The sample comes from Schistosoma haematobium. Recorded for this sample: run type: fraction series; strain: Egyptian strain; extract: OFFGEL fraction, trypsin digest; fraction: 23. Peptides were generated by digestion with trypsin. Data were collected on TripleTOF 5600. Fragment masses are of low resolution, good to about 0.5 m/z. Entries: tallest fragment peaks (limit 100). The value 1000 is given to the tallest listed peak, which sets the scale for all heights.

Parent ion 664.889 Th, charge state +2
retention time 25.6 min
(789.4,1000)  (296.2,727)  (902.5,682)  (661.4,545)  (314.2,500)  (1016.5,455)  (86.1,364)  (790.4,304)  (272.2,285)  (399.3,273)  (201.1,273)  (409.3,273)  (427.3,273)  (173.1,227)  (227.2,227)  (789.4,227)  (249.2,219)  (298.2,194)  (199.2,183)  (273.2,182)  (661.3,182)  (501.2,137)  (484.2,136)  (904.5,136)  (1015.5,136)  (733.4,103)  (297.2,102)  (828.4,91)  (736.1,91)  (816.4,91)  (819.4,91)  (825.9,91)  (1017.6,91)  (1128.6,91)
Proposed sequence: ISLLIQNFQPR (prob. 0.99)
PTMs: none | Matched intensity: 59% | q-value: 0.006 | From protein: Cell adhesion molecule-related/down-regulated by oncogenes (MS3_00009470, A0A094ZFB9) | Position in protein: 303-313 | Species: Schistosoma haematobium | Neutral mass: 1327.763 Da
Peaks accounted for:
173.1 → a2
201.1 → b2
272.2 → y2
296.2 → b3-H2O
314.2 → b3
399.3 → a4
409.3 → b4-H2O
427.3 → b4
661.4 → y5
789.4 → y6
902.5 → y7
1015.5 → y8
1128.6 → y9